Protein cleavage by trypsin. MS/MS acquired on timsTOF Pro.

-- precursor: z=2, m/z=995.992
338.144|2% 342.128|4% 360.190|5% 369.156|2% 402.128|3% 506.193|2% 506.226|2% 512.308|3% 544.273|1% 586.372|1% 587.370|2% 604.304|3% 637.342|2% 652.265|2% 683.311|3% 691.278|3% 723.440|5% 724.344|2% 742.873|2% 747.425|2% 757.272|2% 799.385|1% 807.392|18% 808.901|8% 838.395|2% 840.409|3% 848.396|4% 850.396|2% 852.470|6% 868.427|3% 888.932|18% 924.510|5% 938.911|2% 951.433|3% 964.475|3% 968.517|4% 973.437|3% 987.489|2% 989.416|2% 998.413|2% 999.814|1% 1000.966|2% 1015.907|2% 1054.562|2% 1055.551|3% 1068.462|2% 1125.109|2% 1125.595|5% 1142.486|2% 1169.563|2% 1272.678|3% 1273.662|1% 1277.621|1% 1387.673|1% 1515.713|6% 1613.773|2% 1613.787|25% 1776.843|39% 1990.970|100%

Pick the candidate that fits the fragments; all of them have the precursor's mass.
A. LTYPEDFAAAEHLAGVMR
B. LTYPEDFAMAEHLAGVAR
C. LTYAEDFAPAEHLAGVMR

Best fit: B
Matched fragment ions of the b and y series: 8 for A, 12 for B and 4 for C.

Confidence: 99%
Labelled peaks:
- 586.37: y6
- 723.44: y7
- 852.47: y8
- 1054.56: y10
- 1125.60: y11
- 1272.68: y12
- 1387.67: y13
- 1613.77: y15
- 807.39: y15++
- 1776.84: y16
- 888.93: y16++
- 604.30: b5
- 1068.46: b9
- 360.19: b3-H2O
- 848.40: b7-H2O
- 987.49: p-NH3++
- 1990.97: p
- 691.28: int PEDFAM